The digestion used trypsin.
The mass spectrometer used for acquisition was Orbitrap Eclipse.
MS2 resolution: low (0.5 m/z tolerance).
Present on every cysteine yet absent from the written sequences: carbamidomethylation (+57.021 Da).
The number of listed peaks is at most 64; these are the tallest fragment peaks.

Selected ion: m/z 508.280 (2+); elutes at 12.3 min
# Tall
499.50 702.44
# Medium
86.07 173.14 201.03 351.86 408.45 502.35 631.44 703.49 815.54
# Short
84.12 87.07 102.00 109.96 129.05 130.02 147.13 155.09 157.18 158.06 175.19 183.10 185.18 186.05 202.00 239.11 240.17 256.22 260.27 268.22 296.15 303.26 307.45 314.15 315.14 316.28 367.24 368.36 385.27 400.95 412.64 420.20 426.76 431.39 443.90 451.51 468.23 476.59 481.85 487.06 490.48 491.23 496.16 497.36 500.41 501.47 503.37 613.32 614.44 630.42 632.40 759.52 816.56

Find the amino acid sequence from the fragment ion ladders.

The precursor is at m/z 508.280, its charge is 2+, and its neutral mass is 1014.545 Da.

y ladder as read from the C-terminus, with water plus a proton (19.018) as the base:
y1 175.19: +156.17 = R
y2 303.26: +128.07 = K/Q
y3 431.39: +128.13 = K/Q
y4 502.35: +70.96 = A
y5 631.44: +129.09 = E
y6 702.44: +71.00 = A
y7 815.54: +113.10 = L/I
From the final y ion to the full peptide (MH+): 200.01 = a gap, perhaps A + E, or L/I + S, or T + V

Reading the b ions from the N-terminus, with a proton (1.007) as the start:
b2 201.03: +200.02 = a gap, perhaps A + E, or L/I + S, or T + V
b3 314.15: +113.12 = L/I
b4 385.27: +71.12 = A

Together the steps give (200.02 Da)LAEA(K/Q)(K/Q)R, with each open stretch written as its mass. Leu and Ile weigh the same, so both are written L.

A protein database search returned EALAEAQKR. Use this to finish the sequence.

EA accounts for the 200.02 gap (calc. 200.080).
The peptide's calculated mass is 1014.546 Da.

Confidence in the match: almost certain
Annotated peaks: 499.50 is precursor-H2O 2+, 702.44 is y6, 631.44 is y5, 408.45 is y7 2+, 201.03 is b2, 86.07 is Imm-L/I, 502.35 is y4, 351.86 is y6 2+, 815.54 is y7, 703.49 is y6 M+1, 173.14 is a2, 443.90 is y8 2+, 632.40 is y5 M+1, 816.56 is y7 M+1, 175.19 is y1, 296.15 is b3-H2O, 314.15 is b3, 157.18 is y1-H2O, 183.10 is b2-H2O, 431.39 is y3, 503.37 is y4 M+1, 367.24 is b4-H2O, 316.28 is y5 2+, 303.26 is y2, 614.44 is y5-NH3, 613.32 is y5-H2O, 385.27 is b4, 368.36 is b4-H2O M+1